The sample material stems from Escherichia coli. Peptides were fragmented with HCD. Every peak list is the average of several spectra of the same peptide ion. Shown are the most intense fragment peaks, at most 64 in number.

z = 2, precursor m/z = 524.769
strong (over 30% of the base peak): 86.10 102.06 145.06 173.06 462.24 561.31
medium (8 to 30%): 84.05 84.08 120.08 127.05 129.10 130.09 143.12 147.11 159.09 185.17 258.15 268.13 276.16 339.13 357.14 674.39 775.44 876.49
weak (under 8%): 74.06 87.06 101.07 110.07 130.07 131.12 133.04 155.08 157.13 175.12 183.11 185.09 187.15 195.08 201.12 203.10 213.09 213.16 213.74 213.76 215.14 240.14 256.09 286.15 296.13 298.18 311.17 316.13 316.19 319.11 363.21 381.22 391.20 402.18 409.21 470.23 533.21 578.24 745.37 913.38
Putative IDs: {"[Carbamyl]-ETTIVWEK": 0.99}
Modifications: carbamylation on the N-terminus
Molecular formula: C47H73N11O16
Calculated monoisotopic mass: 1047.5237 Da
Intensity explained: 75%
Bond coverage: 7 of 7
Protein: Glycerol kinase (glpK, P0A6F3)
Organism: Escherichia coli
Annotation: 74.06 [imm(T)], 84.05 [imm(E-H2O)], 84.08 [imm(K-NH3)], 86.10 [imm(L/I)], 102.06 [imm(E)], 129.10 [y1-H2O], 130.09 [y1-NH3], 145.06 [a1], 147.11 [y1], 159.09 [imm(W)], 173.06 [b1], 185.09 [int. TT-H2O], 185.17 [int. IV-CO], 187.15 [int. TI-CO], 203.10 [int. TT], 213.16 [int. IV], 215.14 [int. TI], 256.09 [b2-H2O], 258.15 [y2-H2O], 276.16 [y2], 286.15 [int. VW], 298.18 [int. TTI-H2O], 316.13 [int. WE], 316.19 [int. TTI], 357.14 [b3-H2O], 462.24 [y3], 470.23 [b4-H2O], 561.31 [y4], 674.39 [y5], 775.44 [y6], 876.49 [y7]